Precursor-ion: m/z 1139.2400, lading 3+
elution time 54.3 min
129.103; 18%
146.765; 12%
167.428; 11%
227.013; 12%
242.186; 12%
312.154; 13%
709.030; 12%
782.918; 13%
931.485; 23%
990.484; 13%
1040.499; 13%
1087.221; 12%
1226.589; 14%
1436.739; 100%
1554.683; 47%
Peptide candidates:
1. [Gln->pyro-Glu]-QSPVDIDTHTAKYDPSLKPLSVSYDQATSLR [60%]
Fragment matches:
242.186 → LK internal
312.154 → PVD internal
782.918 → y14²⁺
990.484 → b18²⁺
1040.499 → y9
1226.589 → y11
1436.739 → y13
1554.683 → b14

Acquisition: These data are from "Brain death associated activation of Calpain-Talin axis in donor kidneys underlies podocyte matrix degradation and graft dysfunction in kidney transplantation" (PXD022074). Biological source: Homo sapiens. Recorded for this sample: run type: fraction series; material: kidney cortex biopsy, pooled; fraction: gel slice 18. Enzyme: trypsin. Run on Q Exactive HF.